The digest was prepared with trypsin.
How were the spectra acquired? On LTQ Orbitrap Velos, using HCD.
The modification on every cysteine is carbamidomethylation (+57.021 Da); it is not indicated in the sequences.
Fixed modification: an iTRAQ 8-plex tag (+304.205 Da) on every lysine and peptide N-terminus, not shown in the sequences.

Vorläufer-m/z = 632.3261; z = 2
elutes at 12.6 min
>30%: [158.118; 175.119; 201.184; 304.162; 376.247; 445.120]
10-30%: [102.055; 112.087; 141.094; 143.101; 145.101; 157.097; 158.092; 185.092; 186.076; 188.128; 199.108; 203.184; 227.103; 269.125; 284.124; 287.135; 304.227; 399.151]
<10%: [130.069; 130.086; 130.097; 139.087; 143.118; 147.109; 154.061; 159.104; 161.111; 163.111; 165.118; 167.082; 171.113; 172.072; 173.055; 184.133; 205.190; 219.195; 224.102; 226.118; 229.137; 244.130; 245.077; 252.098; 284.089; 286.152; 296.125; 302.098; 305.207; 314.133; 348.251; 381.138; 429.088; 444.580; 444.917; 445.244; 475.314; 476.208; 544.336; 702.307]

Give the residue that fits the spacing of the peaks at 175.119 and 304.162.
The spacing comes out at 129.043. That corresponds to glutamate (E), residue mass 129.043.

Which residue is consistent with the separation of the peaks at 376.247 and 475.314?
The residue mass of valine (V) is 99.068, which matches the gap of 99.067.

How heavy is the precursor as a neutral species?
The neutral mass is 1262.638 Da, from (m/z − 1.00728) × 2.

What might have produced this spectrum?
AVSPEGDER (0.99)

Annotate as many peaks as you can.
E immonium (102.055); R-17 immonium (112.087); y1-17 (158.092); y1 (175.119); int EGD-18 (284.089); int PEG (284.124); y2-18 (286.152); y2-17 (287.135); int SPE-18 (296.125); int EGD (302.098); y2 (304.162); intact tag (305.207); int SPE (314.133); a1 (348.251); b1 (376.247); int PEGD (399.151); b2 (475.314); y4 (476.208); b3-18 (544.336); y6 (702.307)

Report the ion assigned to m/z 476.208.
It is y4 at m/z 476.208: the last 4 residues (GDER), charge 1+.

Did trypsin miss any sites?
No.

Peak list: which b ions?
b1 and b2.

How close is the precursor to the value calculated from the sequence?
Calc. m/z 632.3278, error -2.6 ppm.